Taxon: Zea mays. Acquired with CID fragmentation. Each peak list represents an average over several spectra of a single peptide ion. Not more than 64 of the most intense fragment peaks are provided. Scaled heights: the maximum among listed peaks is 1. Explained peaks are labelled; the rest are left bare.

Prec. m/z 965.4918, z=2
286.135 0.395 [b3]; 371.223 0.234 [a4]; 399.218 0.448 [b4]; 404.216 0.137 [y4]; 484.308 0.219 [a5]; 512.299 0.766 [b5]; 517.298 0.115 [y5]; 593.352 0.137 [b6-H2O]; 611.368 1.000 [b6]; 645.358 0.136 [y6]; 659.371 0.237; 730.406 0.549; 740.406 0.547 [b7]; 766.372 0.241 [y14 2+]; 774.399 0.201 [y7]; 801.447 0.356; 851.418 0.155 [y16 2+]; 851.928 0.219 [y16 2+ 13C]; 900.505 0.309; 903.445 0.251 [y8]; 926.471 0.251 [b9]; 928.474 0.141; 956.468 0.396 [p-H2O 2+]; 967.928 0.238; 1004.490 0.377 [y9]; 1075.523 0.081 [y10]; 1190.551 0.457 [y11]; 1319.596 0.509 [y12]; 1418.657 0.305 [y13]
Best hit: DLGLLVEN(+0.98)ATEEQLGTAR
P(correct): 99%
Other candidates: none close
Calculated monoisotopic mass: 1928.9691 Da | Intensity explained: 81%